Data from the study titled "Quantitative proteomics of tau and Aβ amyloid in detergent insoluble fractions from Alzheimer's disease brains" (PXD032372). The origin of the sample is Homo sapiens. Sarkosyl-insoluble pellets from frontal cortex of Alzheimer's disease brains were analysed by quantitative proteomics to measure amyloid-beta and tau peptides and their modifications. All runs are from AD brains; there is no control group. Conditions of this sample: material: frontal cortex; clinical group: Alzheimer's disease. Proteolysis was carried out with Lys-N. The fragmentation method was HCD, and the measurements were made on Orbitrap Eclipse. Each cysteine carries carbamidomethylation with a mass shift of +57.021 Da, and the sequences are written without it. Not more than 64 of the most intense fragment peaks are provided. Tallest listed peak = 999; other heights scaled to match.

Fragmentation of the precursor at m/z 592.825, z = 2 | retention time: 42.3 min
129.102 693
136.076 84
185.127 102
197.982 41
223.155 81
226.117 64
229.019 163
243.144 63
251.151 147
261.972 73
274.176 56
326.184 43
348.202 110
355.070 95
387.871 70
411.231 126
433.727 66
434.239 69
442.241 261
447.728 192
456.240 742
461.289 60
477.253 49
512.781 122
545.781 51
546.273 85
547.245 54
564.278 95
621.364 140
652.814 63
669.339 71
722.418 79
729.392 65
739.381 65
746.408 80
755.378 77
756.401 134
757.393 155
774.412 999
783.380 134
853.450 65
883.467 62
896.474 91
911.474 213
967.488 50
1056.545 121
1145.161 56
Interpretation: KNGYTPLHIAA
Conf.: secure, 99%
Molecular formula: C54H85N15O15
Monoisotopic mass: 1183.6350 Da
Bonds covered: 7 of 10
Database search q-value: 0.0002
Order not fixed by the main ion series: G3-Y4, P6-L7
Annotated peaks:
129.102 693 unassigned
136.076 84 Y immonium
185.127 102 IA internal
197.982 41 unassigned
223.155 81 LH-CO internal
226.117 64 b2-NH3
229.019 163 unassigned
243.144 63 b2
251.151 147 LH internal
261.972 73 unassigned
274.176 56 y3
326.184 43 unassigned
348.202 110 PLH internal
355.070 95 unassigned
387.871 70 unassigned
411.231 126 y4
433.727 66 unassigned
434.239 69 y8-H2O(2+)
442.241 261 unassigned
447.728 192 b8-NH3(2+)
456.240 742 b8(2+)
461.289 60 PLHI internal
477.253 49 unassigned
512.781 122 b9(2+)
545.781 51 unassigned
546.273 85 b5-H2O
547.245 54 b5-NH3
564.278 95 b5
621.364 140 y6
652.814 63 unassigned
669.339 71 unassigned
722.418 79 y7
729.392 65 unassigned
739.381 65 unassigned
746.408 80 unassigned
755.378 77 unassigned
756.401 134 b7-H2O
757.393 155 b7-NH3
774.412 999 b7
783.380 134 unassigned
853.450 65 unassigned
883.467 62 unassigned
896.474 91 unassigned
911.474 213 b8
967.488 50 unassigned
1056.545 121 y10
1145.161 56 unassigned